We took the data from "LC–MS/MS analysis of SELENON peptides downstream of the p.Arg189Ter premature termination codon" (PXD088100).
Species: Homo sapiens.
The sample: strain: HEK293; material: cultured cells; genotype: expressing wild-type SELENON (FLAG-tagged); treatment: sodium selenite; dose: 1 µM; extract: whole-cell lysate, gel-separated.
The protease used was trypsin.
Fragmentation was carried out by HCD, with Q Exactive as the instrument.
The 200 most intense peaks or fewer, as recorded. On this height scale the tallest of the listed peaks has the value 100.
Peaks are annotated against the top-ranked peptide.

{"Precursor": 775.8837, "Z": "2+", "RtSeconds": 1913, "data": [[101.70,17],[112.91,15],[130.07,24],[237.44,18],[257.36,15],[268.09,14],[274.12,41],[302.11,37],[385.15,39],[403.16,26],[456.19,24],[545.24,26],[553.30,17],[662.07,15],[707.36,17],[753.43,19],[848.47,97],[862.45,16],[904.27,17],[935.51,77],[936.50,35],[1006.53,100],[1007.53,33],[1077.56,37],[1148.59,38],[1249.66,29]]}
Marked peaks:
a2: 274.12
b2: 302.11
b3-18: 385.15
b3: 403.16
b4-18: 456.19
b5: 545.24
y8: 848.47
y9: 935.51
y9 isotope: 936.50
y10: 1006.53
y10 isotope: 1007.53
y11: 1077.56
y12: 1148.59
y13: 1249.66
Top hit: N[+0.9840]WTAAASPSAVFATR
Confidence in the match: 90%
Modifications: deamidation on N1
Monoisotopic mass: 1549.7525 Da
Share of listed intensity explained: 76%
Cleavages seen: 6 of 14
Source protein: Selenoprotein N (SELENON, Q9NZV5)
Protein positions: 190-204
Measured neutral mass: 1549.753 Da
Stretches of unproven order: N1-W2, P8-R15